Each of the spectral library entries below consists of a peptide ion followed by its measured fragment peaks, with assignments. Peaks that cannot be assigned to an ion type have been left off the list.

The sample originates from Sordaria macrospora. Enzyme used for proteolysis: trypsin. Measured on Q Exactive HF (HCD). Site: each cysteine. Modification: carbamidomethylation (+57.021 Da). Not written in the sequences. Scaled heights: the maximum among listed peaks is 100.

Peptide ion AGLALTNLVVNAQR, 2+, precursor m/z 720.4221
mz=129.066, height=13, label=b2
mz=175.118, height=21, label=y1
mz=185.129, height=12, label=int. LA
mz=242.150, height=100, label=b3
mz=313.187, height=51, label=b4
mz=488.258, height=16, label=y4
mz=587.328, height=82, label=y5
mz=686.398, height=81, label=y6
mz=799.476, height=45, label=y7
mz=913.523, height=68, label=y8
mz=1014.573, height=90, label=y9
mz=1127.647, height=63, label=y10
Probability: 0.99

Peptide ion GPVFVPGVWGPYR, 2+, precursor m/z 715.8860
mz=120.081, height=18, label=F immonium
mz=127.087, height=15, label=a2
mz=155.082, height=37, label=b2
mz=169.134, height=13, label=int. PV-CO
mz=175.119, height=5, label=y1
mz=197.129, height=12, label=int. PV
mz=226.155, height=16, label=a3
mz=236.140, height=5, label=b3-H2O
mz=254.150, height=25, label=b3
mz=373.224, height=20, label=a4
mz=401.217, height=13, label=b4
mz=834.423, height=3, label=y7
mz=914.453, height=3, label=y8-NH3
mz=931.481, height=100, label=y8
mz=1030.549, height=7, label=y9
mz=1177.615, height=14, label=y10
Probability: 0.99